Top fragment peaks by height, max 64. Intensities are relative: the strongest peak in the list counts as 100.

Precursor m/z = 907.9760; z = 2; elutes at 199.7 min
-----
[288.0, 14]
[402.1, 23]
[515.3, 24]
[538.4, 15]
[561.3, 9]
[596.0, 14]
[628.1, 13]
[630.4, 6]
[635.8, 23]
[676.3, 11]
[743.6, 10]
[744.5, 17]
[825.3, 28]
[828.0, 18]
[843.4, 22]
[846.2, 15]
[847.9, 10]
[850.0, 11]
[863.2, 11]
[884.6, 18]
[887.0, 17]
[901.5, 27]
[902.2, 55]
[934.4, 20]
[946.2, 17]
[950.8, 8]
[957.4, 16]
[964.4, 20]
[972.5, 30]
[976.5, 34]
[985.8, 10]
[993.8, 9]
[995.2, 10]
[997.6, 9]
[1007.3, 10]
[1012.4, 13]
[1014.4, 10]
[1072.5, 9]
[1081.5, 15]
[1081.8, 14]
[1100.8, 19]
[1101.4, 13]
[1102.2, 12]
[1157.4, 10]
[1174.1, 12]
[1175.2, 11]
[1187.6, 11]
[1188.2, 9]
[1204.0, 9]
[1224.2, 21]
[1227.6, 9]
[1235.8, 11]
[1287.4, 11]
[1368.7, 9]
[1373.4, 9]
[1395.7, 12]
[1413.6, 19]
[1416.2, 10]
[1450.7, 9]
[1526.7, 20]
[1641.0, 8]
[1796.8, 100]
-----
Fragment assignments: 402.1 -> y3 | 515.3 -> y4 | 972.5 -> y9 | 1101.4 -> y10 | 630.4 -> y12++ | 843.4 -> b8 | 1072.5 -> b11 | 1187.6 -> b12 | 825.3 -> b8-H2O | 1395.7 -> b14-H2O | 743.6 -> y14++ or y6
Interpretation: TVELIGTEGTADILNIR
Reliability: near certain, 99%
Mods: none
Calculated monoisotopic mass: 1813.9785 Da
Error: -22.6 ppm
Cleavages seen: 7 of 16
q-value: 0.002
Neutral mass: 1813.937 Da
Stretches of unproven order: T1-I5, G6-T7, G9-A11, N15-R17

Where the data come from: This sample is of Desulfobacula toluolica Tol2 origin. The study compares proteomes of the sulfate-reducing bacterium Desulfobacula toluolica Tol2 grown on different organic substrates, as part of a comparative proteogenomic analysis of six Desulfobacteraceae members. Soluble proteins were analysed by gel-free shotgun proteomics for each substrate condition. Sample details: strain: Tol2; material: cells. The peptides come from proteins digested with trypsin. Recorded on Bruker Daltonics amaZon series. Low-resolution MS/MS; allow 0.5 m/z on fragment masses.